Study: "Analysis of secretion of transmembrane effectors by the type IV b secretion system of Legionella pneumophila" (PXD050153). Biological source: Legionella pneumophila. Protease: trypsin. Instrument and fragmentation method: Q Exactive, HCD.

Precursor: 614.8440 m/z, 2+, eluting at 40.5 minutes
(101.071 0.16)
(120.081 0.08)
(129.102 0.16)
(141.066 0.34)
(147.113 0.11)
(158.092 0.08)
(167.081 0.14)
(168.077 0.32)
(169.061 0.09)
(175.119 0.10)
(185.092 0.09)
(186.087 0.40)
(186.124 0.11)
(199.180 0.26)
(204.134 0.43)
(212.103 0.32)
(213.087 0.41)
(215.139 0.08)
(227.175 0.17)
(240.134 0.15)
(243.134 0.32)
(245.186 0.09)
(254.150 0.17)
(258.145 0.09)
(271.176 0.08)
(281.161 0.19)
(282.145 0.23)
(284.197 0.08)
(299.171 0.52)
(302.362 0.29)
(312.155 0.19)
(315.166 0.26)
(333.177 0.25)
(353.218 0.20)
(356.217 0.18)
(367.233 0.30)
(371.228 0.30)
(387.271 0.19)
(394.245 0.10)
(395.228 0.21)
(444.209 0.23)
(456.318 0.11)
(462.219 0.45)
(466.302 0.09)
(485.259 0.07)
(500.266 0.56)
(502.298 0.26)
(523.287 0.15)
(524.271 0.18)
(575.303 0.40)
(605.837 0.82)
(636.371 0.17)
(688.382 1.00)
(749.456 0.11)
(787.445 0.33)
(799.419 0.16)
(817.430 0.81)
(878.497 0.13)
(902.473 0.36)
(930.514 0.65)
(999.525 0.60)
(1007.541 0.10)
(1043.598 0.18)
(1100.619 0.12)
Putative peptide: QGIIELIEEGK - 99%
Formula: C54H93N13O19; Calculated mass: 1227.6711 Da; Bond coverage: 10 of 10; Measured neutral mass: 1227.673 Da
What each peak is:
(101.071 0.16) (a1)
(120.081 0.08) (n/a)
(129.102 0.16) (y1-H2O)
(141.066 0.34) (n/a)
(147.113 0.11) (y1)
(158.092 0.08) (a2)
(167.081 0.14) (n/a)
(168.077 0.32) (b2-H2O)
(169.061 0.09) (b2-NH3)
(175.119 0.10) (n/a)
(185.092 0.09) (n/a)
(186.087 0.40) (b2)
(186.124 0.11) (y2-H2O)
(199.180 0.26) (int. II-CO)
(204.134 0.43) (y2)
(212.103 0.32) (n/a)
(213.087 0.41) (n/a)
(215.139 0.08) (int. IE-CO)
(227.175 0.17) (int. II)
(240.134 0.15) (n/a)
(243.134 0.32) (int. IE)
(245.186 0.09) (n/a)
(254.150 0.17) (n/a)
(258.145 0.09) (n/a)
(271.176 0.08) (a3)
(281.161 0.19) (b3-H2O)
(282.145 0.23) (b3-NH3)
(284.197 0.08) (int. GII)
(299.171 0.52) (b3)
(302.362 0.29) (n/a)
(312.155 0.19) (n/a)
(315.166 0.26) (y3-H2O)
(333.177 0.25) (y3)
(353.218 0.20) (n/a)
(356.217 0.18) (int. IIE)
(367.233 0.30) (n/a)
(371.228 0.30) (n/a)
(387.271 0.19) (n/a)
(394.245 0.10) (b4-H2O)
(395.228 0.21) (b4-NH3)
(444.209 0.23) (y4-H2O)
(456.318 0.11) (n/a)
(462.219 0.45) (y4)
(466.302 0.09) (n/a)
(485.259 0.07) (int. ELIE)
(500.266 0.56) (n/a)
(502.298 0.26) (n/a)
(523.287 0.15) (b5-H2O)
(524.271 0.18) (b5-NH3)
(575.303 0.40) (y5)
(605.837 0.82) (parent-H2O++)
(636.371 0.17) (b6-H2O)
(688.382 1.00) (y6)
(749.456 0.11) (b7-H2O)
(787.445 0.33) (n/a)
(799.419 0.16) (y7-H2O)
(817.430 0.81) (y7)
(878.497 0.13) (b8-H2O)
(902.473 0.36) (n/a)
(930.514 0.65) (y8)
(999.525 0.60) (n/a)
(1007.541 0.10) (b9-H2O)
(1043.598 0.18) (y9)
(1100.619 0.12) (y10)